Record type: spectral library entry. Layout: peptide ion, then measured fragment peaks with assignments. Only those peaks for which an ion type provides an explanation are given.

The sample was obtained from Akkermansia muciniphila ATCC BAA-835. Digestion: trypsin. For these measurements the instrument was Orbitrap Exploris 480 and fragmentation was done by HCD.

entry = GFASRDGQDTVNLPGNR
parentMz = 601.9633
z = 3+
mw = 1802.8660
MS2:
120.081 1659 <F immonium>
175.120 648 <y1+>
177.102 3125 <a2+>
200.140 702 <internal NL-CO>
205.097 1424 <b2+>
214.119 361 <internal VN>
217.082 249 <internal DT>
222.122 1193 <y4++>
228.136 335 <internal NL>
276.135 324 <b3+>
346.182 583 <y3+>
426.209 1027 <y4-NH3+>
443.236 9999 <y4+>
509.223 1025 <b10-H2O++>
518.227 1052 <b10++>
519.268 394 <b5+>
556.320 1695 <y5+>
558.758 514 <b11-H2O++>
616.277 261 <b6-H2O+>
634.297 239 <b6+>
653.336 691 <y6-NH3+>
670.363 7367 <y6+>
681.330 984 <b13++>
691.319 281 <b7+>
756.357 274 <y14-NH3++>
764.877 1011 <y14++>
769.434 1134 <y7+>
791.382 444 <y15-H2O++>
791.884 1034 <y15-NH3++>
800.394 2463 <y15++>
819.376 962 <b8+>
870.482 391 <y8+>
934.406 1710 <b9+>
985.499 264 <y9+>
1017.437 1354 <b10-H2O+>
1035.449 1758 <b10+>
1106.517 329 <a11+>
1134.518 597 <b11+>
1248.565 899 <b12+>
Certainty: 99%

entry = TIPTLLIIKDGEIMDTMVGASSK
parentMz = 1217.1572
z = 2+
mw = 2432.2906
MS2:
129.102 958 <y1-H2O+>
181.098 507 <internal PT-H2O>
187.144 1368 <a2+>
199.108 606 <internal PT>
215.139 572 <b2+>
234.146 613 <y2+>
294.181 1292 <b3-H2O+>
312.192 1457 <b3+>
321.177 1172 <y3+>
392.214 578 <y4+>
395.230 471 <b4-H2O+>
413.240 417 <b4+>
425.276 2744 <internal IPTL>
449.236 3350 <y5+>
508.313 1659 <b5-H2O+>
526.324 1130 <b5+>
538.361 2325 <internal PTLLI>
548.306 1456 <y6+>
621.395 2810 <b6-H2O+>
639.407 2008 <b6+>
651.445 1227 <internal PTLLII>
679.345 892 <y7+>
734.482 2322 <b7-H2O+>
752.492 1231 <b7+>
780.392 1875 <y8+>
847.573 849 <b8-H2O+>
895.410 686 <y9+>
897.955 443 <y17++>
954.490 383 <y18++>
954.999 637 <y18++ isotope>
1026.454 1220 <y10+>
1101.077 416 <y21-H2O++>
1101.588 1101 <y21-NH3++>
1110.090 5282 <y21++>
1110.588 9999 <y21++ isotope>
1208.155 567 <p-H2O++>
1208.648 1493 <p-NH3++>
1325.605 2050 <y13+>
1440.636 2701 <y14+>
1568.727 2448 <y15+>
1653.919 396 <b15+>
1681.821 1898 <y16+>
1794.887 834 <y17+>
Certainty: 99%

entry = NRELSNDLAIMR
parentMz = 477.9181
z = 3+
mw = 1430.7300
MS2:
104.053 250 <M immonium>
157.133 492 <internal LA-CO>
158.092 207 <y1-NH3+>
175.119 1161 <y1+>
184.072 166 <internal SN-H2O>
185.128 351 <internal LA>
201.123 371 <internal LS>
202.082 289 <internal SN>
210.127 118 <y3++>
230.076 402 <internal ND>
254.124 227 <b2-NH3+>
271.151 352 <b2+>
289.132 778 <y2-NH3+>
300.659 178 <b5++>
306.159 1572 <y2+>
317.109 511 <internal SND>
348.673 222 <b6-H2O++>
372.199 119 <a3+>
383.163 104 <b3-NH3+>
400.193 853 <b3+>
402.221 201 <y3-NH3+>
406.189 190 <b7-H2O++>
406.681 440 <b7-NH3++>
415.193 1004 <b7++>
419.243 4277 <y3+>
473.255 183 <y4-NH3+>
485.283 364 <a4+>
490.280 9999 <y4+>
513.277 1966 <b4+>
572.314 174 <a5+>
582.298 759 <b5-H2O+>
600.309 1202 <b5+>
603.365 1932 <y5+>
696.342 125 <b6-H2O+>
697.331 160 <b6-NH3+>
700.377 102 <y6-H2O+>
714.352 873 <b6+>
718.392 941 <y6+>
811.369 212 <b7-H2O+>
812.356 1042 <b7-NH3+>
829.379 7319 <b7+>
832.438 246 <y7+>
925.437 285 <b8-NH3+>
942.470 264 <b8+>
1013.500 327 <b9+>
Certainty: 99%

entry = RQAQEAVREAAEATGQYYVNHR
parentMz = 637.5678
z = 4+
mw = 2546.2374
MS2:
101.071 1482 <Q immonium>
102.055 660 <E immonium>
136.075 7885 <Y immonium>
175.119 2084 <y1+>
186.087 854 <internal GQ>
312.178 823 <y2+>
344.680 1628 <y5++>
426.218 5068 <y3+>
481.730 1266 <y7-NH3++>
504.590 621 <b14+++>
510.235 670 <y8-NH3++>
518.749 818 <y8++>
525.289 5527 <y4+>
569.276 528 <y9++>
570.296 849 <b10++>
605.817 3161 <b11++>
633.066 997 <p-H2O++++>
633.312 1857 <p-NH3++++>
633.561 1870 <p-NH3++++ isotope>
670.338 8686 <b12++>
688.352 8305 <y5+>
705.857 8661 <b13++>
747.376 1518 <b14-H2O++>
756.382 5146 <b14++>
784.892 5795 <b15++>
840.413 598 <b16-NH3++>
848.922 9999 <b16++>
851.415 6567 <y6+>
930.454 2949 <b17++>
979.478 806 <y7+>
1011.981 857 <b18++>
1019.467 739 <y8-NH3+>
1036.496 1247 <y8+>
Certainty: 99%

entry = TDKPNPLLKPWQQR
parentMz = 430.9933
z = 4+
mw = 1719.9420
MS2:
175.119 479 <y1+>
183.149 1018 <internal PL-CO>
184.108 386 <internal PN-CO>
189.086 320 <a2+>
211.144 1171 <internal PL>
212.103 865 <internal PN>
217.081 321 <b2+>
242.187 838 <internal LK>
244.129 310 <internal DK>
270.127 347 <b5-NH3++>
303.176 347 <y2+>
309.154 260 <internal PNP>
324.228 574 <internal PLL>
327.166 626 <b6++>
357.688 2580 <y5++>
389.233 2312 <y9+++>
413.222 313 <y6-NH3++>
421.735 1260 <y6++>
452.320 304 <internal PLLK>
459.597 238 <y11+++>
459.930 303 <y11+++ isotope>
478.276 1000 <y7++>
502.298 611 <y12+++>
502.629 674 <y12+++ isotope>
534.820 1196 <y8++>
538.258 452 <b5-H2O+>
539.245 775 <b5-NH3+>
540.638 881 <y13+++>
556.271 1565 <b5+>
583.346 4260 <y9++>
617.314 739 <y4+>
640.370 487 <y10++>
688.894 2522 <y11++>
697.340 326 <y5-NH3+>
714.368 9999 <y5+>
842.466 1284 <y6+>
955.547 922 <y7+>
1165.689 255 <y9+>
Certainty: 99%

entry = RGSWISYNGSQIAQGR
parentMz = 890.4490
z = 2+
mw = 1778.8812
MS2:
101.071 534 <Q immonium>
157.109 283 <y1-H2O+>
158.092 261 <y1-NH3+>
175.119 711 <y1+>
257.124 636 <internal AQG>
343.174 296 <y3-NH3+>
414.206 330 <y4-NH3+>
600.328 552 <b5+>
881.938 9999 <p-NH3++>
964.460 337 <b8+>
1108.525 306 <b10+>
1180.574 692 <y11+>
1293.677 362 <y12+>
1349.669 640 <b12+>
1420.707 425 <b13+>
1605.790 314 <b15+>
1623.784 449 <y15+>
Certainty: 99%